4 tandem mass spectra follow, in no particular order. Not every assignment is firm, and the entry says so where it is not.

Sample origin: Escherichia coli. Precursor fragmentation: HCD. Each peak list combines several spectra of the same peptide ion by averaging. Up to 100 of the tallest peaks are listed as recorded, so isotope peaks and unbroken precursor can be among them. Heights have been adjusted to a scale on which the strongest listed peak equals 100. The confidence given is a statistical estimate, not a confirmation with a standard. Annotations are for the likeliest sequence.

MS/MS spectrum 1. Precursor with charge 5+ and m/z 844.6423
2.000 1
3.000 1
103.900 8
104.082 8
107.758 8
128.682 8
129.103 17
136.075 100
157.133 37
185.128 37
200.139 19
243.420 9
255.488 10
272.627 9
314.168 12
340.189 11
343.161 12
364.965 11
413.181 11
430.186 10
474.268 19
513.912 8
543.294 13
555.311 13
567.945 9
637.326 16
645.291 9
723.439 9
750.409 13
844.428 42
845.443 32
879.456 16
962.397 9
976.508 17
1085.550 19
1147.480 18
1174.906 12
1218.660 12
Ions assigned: 474.268 = y4 | 637.326 = y5 +Y | 750.409 = y6 +L | 879.456 = y7 +E | 976.508 = y8 +P | 185.128 = b2 +IA | 314.168 = b3 +E | 555.311 = b6 +AAV | 157.133 = a2 | 340.189 = PEL internal | 343.161 = AEAA internal | 136.075 = Imm-Y
Best candidate: IAEAAVVGIPHNIKGQAIYAYVTLNHGEEPSPELYAEVR
P(correct): 0.60
Next best: something unlisted [0.40]

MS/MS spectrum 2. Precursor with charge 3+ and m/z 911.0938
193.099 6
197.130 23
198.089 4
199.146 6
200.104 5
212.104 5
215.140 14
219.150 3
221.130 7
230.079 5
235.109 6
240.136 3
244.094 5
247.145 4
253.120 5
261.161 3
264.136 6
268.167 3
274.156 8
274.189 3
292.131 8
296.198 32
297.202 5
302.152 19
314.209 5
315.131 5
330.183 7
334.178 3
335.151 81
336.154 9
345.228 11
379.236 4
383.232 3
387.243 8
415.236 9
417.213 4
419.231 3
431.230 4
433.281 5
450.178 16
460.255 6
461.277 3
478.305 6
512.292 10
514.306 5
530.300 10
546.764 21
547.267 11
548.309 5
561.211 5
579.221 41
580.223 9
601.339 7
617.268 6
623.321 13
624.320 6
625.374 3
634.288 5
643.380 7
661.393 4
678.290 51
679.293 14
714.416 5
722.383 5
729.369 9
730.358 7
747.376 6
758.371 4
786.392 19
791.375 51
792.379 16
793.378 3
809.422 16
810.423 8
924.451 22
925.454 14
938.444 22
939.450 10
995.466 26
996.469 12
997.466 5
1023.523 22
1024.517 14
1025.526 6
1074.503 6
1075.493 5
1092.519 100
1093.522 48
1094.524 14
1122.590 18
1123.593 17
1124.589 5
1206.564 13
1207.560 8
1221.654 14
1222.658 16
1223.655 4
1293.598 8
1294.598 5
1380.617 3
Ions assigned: 335.151 = y2 +C(+57.02)R | 450.178 = y3 +D | 579.221 = y4 +E | 678.290 = y5 +V | 791.375 = y6 +L | 938.444 = y7 +F | 995.466 = y8 +G | 1092.519 = y9 +P | 546.764 = y9^2 | 1206.564 = y10 +N | 1293.598 = y11 +S | 1380.617 = y12 +S | 215.140 = b2 +IT | 314.209 = b3 +V | 461.277 = b4 +F | 548.309 = b5 +S | 661.393 = b6 +L | 1122.590 = b10 | 561.211 = y4-18 | 1074.503 = y9-18 | 1075.493 = y9-17 | 197.130 = b2-18 | 296.198 = b3-18 | 530.300 = b5-18 | 643.380 = b6-18 | 714.416 = b7-18 | 433.281 = a4 | 200.104 = AQ internal | 212.104 = NP internal | 219.150 = VF-28 internal | 230.079 = DN internal | 235.109 = FS internal | 244.094 = QD internal | 247.145 = VF internal | 261.161 = FL internal | 302.152 = PGF internal | 315.131 = AQD internal | 334.178 = VFS internal | 415.236 = PGFL internal | 419.231 = FSLA internal | 514.306 = PGFLV internal | 297.202 = b3-18 isotope | 336.154 = y2 isotope | 547.267 = y9^2 isotope | 580.223 = y4 isotope | 679.293 = y5 isotope | 792.379 = y6 isotope | 793.378 = y6 2nd isotope | 939.450 = y7 isotope | 996.469 = y8 isotope | 997.466 = y8 2nd isotope | 1093.522 = y9 isotope | 1094.524 = y9 2nd isotope | 1123.593 = b10 isotope | 1124.589 = b10 2nd isotope | 1207.560 = y10 isotope | 1294.598 = y11 isotope
Best candidate: ITVFSLAQDFDNSSNPGFLVEDC(+57.02)R
P(correct): 0.99
Next best: none
Species: Escherichia coli

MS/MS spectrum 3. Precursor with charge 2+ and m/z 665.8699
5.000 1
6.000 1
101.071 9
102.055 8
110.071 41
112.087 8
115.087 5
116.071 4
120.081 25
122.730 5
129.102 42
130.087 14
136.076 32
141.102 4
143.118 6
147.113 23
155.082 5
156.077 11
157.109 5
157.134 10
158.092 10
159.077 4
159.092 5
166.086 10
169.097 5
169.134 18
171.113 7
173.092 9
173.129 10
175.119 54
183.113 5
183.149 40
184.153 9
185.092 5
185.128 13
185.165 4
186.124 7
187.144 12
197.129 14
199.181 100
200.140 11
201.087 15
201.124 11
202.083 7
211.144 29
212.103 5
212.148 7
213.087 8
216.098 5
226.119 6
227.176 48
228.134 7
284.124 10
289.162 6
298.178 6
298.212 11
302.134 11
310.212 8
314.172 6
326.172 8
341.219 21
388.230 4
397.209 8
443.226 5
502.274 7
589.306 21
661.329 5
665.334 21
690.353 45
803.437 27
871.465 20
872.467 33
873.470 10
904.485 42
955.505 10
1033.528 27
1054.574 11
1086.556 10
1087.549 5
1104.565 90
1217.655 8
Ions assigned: 175.119 = y1 +R | 289.162 = y2 +N | 388.230 = y3 +V | 502.274 = y4 +N | 589.306 = y5 +S | 690.353 = y6 +T | 803.437 = y7 +L | 904.485 = y8 +T | 1033.528 = y9 +E | 1104.565 = y10 +A | 1217.655 = y11 +I | 227.176 = b2 +II | 298.212 = b3 +A | 157.109 = y1-18 | 158.092 = y1-17 | 1086.556 = y10-18 | 199.181 = a2 | 157.134 = IA-28 internal | 173.092 = AE-28 internal | 185.128 = IA internal | 201.087 = AE internal | 202.083 = SN internal | 284.124 = AET-18 internal | 302.134 = AET internal | 314.172 = IAE internal | 102.055 = Imm-E | 112.087 = Imm-R-17 | 1087.549 = y10-18 isotope
Best candidate: IIAETLTSNVNR
P(correct): 0.99
Next best: none
Species: Escherichia coli

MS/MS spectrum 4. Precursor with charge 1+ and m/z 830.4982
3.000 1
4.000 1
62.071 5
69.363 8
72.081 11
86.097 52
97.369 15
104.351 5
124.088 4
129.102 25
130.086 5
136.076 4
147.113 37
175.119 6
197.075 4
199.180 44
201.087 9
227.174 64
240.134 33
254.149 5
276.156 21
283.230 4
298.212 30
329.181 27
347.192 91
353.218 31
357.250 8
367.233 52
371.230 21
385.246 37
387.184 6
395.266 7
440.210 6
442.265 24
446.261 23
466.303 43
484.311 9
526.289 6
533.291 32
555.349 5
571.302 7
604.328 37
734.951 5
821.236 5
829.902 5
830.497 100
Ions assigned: 147.113 = y1 +K | 276.156 = y2 +E | 347.192 = y3 +A | 446.261 = y4 +V | 533.291 = y5 +S | 604.328 = y6 +A | 227.174 = b2 +II | 298.212 = b3 +A | 385.246 = b4 +S | 484.311 = b5 +V | 555.349 = b6 +A | 129.102 = y1-18 | 329.181 = y3-18 | 367.233 = b4-18 | 466.303 = b5-18 | 199.180 = a2 | 357.250 = a4 | 830.497 = prec | 201.087 = AE internal | 371.230 = IASV internal | 387.184 = SVAE internal | 72.081 = Imm-V | 86.097 = Imm-L/I
Best candidate: IIASVAEK
P(correct): 0.99
Next best: none
Species: Escherichia coli